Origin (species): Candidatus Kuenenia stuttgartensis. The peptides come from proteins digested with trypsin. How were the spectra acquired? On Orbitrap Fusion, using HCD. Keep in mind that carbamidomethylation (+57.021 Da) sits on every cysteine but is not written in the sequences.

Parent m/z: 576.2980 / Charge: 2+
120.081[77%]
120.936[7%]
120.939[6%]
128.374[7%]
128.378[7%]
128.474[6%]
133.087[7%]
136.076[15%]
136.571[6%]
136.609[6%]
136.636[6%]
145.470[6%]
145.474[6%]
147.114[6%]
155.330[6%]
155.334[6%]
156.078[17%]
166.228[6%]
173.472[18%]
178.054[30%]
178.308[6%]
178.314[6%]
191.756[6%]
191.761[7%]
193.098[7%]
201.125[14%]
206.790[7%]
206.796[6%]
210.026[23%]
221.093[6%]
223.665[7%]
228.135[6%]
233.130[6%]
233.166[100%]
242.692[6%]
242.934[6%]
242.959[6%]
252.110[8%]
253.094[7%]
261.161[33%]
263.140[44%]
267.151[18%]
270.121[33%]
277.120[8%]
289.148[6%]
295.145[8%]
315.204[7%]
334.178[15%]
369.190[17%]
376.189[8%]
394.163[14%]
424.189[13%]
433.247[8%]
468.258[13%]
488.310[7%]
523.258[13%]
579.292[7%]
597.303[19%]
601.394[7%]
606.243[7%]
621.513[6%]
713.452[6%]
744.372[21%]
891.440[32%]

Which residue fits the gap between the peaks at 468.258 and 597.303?
For a gap of 129.045, the match is glutamate (E), with residue mass 129.043.

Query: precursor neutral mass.
Take the m/z, subtract 1.00728, multiply what remains by 2, and you get 1150.581 Da.

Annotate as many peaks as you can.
{"y1": 156.078, "y2": 270.121, "y3": 369.190, "y4": 468.258, "y5": 597.303, "y6": 744.372, "y7": 891.440, "b2": 261.161, "y2-H2O": 252.110, "y2-NH3": 253.094, "y5-H2O": 579.292, "a2": 233.166, "int(FF-CO)": 267.151, "int(FE)": 277.120, "int(FF)": 295.145, "int(FEV)": 376.189, "int(FFE)": 424.189, "int(FFEV)": 523.258, "imm(F)": 120.081}

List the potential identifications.
#1 FIFFEVVNH	0.99

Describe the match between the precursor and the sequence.
Calculation gives m/z 576.2978, hence an error of +0.3 ppm.

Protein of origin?
peptidoglycan lytic exotransglycosylase (MltA, Q1Q7F3, Kuenenia stuttgartiensis), residues 272 to 280.

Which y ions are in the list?
y1, y2, y3, y4, y5, y6 and y7.